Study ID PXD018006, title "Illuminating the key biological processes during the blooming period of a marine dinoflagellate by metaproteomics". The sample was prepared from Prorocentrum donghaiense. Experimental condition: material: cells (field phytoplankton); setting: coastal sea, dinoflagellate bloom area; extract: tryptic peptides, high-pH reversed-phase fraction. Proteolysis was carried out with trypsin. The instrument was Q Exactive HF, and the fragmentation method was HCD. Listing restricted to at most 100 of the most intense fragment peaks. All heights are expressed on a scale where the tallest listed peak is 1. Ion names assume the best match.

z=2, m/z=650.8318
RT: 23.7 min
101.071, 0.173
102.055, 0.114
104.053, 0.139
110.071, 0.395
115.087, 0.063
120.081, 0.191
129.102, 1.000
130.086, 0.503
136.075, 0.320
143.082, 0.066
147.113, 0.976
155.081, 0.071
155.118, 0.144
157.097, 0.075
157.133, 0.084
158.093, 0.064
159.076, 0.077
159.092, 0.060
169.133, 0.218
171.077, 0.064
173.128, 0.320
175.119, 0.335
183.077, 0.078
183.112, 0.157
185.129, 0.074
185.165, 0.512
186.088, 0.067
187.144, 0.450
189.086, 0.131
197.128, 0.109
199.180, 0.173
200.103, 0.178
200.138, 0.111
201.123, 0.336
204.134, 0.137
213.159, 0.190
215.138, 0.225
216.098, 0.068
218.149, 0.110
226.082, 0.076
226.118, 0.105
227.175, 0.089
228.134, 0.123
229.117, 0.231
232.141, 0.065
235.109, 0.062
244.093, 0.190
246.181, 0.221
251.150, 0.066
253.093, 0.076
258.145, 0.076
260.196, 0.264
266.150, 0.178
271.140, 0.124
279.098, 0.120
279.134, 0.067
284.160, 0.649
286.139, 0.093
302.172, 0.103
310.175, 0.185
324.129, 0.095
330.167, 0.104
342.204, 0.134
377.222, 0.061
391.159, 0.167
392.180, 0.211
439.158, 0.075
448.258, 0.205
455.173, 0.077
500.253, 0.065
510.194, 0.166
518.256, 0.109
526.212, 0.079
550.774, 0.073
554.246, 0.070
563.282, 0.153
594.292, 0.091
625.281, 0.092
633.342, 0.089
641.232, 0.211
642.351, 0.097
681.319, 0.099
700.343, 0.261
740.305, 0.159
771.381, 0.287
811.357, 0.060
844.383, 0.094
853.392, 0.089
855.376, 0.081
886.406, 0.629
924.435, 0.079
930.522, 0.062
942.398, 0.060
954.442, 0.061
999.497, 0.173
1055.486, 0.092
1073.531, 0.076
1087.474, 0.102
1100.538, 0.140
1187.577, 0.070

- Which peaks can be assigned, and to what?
  147.113 -> y_1 +K, 246.181 -> y_2 +V, 377.222 -> y_3 +M, 448.258 -> y_4 +A, 563.282 -> y_5 +D, 700.343 -> y_6 +H, 771.381 -> y_7 +A, 886.406 -> y_8 +D, 999.497 -> y_9 +L, 500.253 -> y_9++, 1100.538 -> y_10 +T, 550.774 -> y_10++, 1187.577 -> y_11 +S, 594.292 -> y_11++, 201.123 -> b_2 +LS, 302.172 -> b_3 +T, 853.392 -> b_8, 924.435 -> b_9 +A, 1055.486 -> b_10 +M, 129.102 -> y_1-H2O, 130.086 -> y_1-NH3, 183.112 -> b_2-H2O, 284.160 -> b_3-H2O, 173.128 -> a_2, 324.129 -> DAH internal, 330.167 -> TLD internal, 439.158 -> DAHD internal, 455.173 -> HDAM internal, 104.053 -> immonium M, 110.071 -> immonium H

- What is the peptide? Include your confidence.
  LSTLDAHDAMVK (almost certain)